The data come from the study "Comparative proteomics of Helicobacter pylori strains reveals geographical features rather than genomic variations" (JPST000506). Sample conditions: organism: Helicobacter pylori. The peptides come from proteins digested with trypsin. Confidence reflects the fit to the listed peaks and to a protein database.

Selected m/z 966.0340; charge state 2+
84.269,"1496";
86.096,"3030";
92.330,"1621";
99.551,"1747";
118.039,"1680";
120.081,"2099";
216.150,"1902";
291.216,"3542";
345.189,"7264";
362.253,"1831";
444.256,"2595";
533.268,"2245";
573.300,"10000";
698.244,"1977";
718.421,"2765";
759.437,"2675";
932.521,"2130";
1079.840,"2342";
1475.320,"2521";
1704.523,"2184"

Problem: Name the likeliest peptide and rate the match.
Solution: (itraq4)-AEVEVADELLENLAK(itraq4)
Chance of being right: 99%

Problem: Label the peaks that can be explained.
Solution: 86.096 [imm L/I] | 216.150 [b(1)] | 291.216 [y(1)] | 345.189 [b(2)] | 362.253 [y(2)] | 444.256 [b(3)] | 573.300 [b(4)] | 718.421 [y(5)]

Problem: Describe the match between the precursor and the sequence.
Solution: The calculated value is m/z 966.0324, and the resulting error is +1.7 ppm.

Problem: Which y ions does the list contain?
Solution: y1, y2 and y5.

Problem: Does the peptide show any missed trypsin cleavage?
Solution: There are none.